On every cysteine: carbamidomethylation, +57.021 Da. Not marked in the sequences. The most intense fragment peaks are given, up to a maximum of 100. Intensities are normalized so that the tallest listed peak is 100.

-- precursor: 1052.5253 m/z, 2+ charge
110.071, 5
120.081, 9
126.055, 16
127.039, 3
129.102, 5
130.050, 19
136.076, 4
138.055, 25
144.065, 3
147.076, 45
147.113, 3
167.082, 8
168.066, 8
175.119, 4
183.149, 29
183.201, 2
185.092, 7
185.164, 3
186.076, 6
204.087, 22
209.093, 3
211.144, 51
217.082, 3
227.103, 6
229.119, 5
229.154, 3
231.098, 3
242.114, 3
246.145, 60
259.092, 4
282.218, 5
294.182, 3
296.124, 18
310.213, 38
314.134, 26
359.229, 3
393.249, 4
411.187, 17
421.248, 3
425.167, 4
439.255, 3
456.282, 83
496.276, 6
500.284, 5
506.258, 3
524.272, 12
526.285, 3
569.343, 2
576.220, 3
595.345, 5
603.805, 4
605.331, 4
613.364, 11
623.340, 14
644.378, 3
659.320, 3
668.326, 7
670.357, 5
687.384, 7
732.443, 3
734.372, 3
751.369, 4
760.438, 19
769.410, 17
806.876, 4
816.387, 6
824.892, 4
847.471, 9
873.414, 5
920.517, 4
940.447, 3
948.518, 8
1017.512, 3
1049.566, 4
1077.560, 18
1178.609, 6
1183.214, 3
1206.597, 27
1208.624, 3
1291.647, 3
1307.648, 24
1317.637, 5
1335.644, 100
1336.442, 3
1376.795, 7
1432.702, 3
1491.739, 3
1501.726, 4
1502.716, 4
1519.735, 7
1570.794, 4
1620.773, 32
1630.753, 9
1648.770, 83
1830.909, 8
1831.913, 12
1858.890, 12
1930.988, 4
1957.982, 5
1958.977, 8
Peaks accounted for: 120.081 -> imm(F) | 130.050 -> y1-NH3 | 147.076 -> y1 | 167.082 -> int PS-H2O | 183.149 -> int PL-CO | 185.092 -> int PS | 209.093 -> int EP-H2O | 211.144 -> int PL | 217.082 -> int SE | 227.103 -> int EP | 229.119 -> y2-NH3 | 231.098 -> int ET | 246.145 -> y2 | 259.092 -> int EE | 296.124 -> int EPS-H2O | 310.213 -> int PLV | 314.134 -> int EPS | 359.229 -> y3 | 411.187 -> int PSEP | 439.255 -> y4-NH3 | 456.282 -> y4 | 500.284 -> b4 | 524.272 -> int PSEPL | 603.805 -> b10 2+ | 613.364 -> b5 | 623.340 -> int PSEPLV | 659.320 -> b11-H2O 2+ | 668.326 -> b11 2+ | 732.443 -> a6 | 751.369 -> b13-H2O 2+ | 760.438 -> b6 | 769.410 -> y7 | 816.387 -> b14-NH3 2+ | 824.892 -> b14 2+ | 847.471 -> b7 | 873.414 -> b15 2+ | 920.517 -> a8 | 948.518 -> b8 | 1049.566 -> a9 | 1077.560 -> b9 | 1178.609 -> a10 | 1206.597 -> b10 | 1307.648 -> a11 | 1317.637 -> b11-H2O | 1335.644 -> b11 | 1432.702 -> b12 | 1491.739 -> a13 | 1501.726 -> b13-H2O | 1502.716 -> b13-NH3 | 1519.735 -> b13 | 1620.773 -> a14 | 1630.753 -> b14-H2O | 1648.770 -> b14 | 1830.909 -> a16 | 1831.913 -> a16 M+1 | 1858.890 -> b16 | 1957.982 -> b17 | 1958.977 -> b17 M+1
Leading candidate: LRETLFSTEEEPSEPLVQ, probability 0.99
Theoretical neutral mass: 2103.0372 Da | Precursor error: -0.5 ppm | Matched intensity: 82% | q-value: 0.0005 | Species: Bos taurus | Neutral mass: 2103.036 Da | Residues whose order the peaks leave open: L1-T4

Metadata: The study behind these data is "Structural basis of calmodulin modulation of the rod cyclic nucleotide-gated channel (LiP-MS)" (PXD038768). The sample was taken from Bos taurus. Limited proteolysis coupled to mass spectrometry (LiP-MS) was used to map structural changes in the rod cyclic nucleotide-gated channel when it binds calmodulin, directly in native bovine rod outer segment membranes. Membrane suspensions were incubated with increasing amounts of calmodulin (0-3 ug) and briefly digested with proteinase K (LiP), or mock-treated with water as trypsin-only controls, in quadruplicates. Sample details: material: rod outer segment membranes. Digested with trypsin. Tandem mass spectra were obtained on Orbitrap Exploris 480 by means of HCD fragmentation.